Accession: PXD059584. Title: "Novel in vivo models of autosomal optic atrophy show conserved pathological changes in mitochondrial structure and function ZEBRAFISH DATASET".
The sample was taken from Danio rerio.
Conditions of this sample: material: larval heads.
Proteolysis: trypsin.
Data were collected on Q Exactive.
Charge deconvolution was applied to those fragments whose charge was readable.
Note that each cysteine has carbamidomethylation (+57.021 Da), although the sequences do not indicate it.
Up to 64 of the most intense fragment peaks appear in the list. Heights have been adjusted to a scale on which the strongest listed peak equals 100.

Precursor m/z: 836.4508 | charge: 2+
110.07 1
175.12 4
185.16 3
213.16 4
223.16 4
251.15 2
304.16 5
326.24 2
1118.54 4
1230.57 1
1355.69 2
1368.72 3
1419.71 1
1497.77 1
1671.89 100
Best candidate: LVIVEGELERTEER 90%
PTMs: none
Monoisotopic mass: 1670.8839 Da
Error: +1.9 ppm
Share of listed intensity explained: 92%
Order taken from the database: L1-V2, V4-E5, G6-E12
What each peak is:
175.12	y1
185.16	a2
213.16	b2
304.16	y2
326.24	b3
1118.54	y9
1230.57	y10-NH3
1368.72	b12
1497.77	b13
1671.89	parent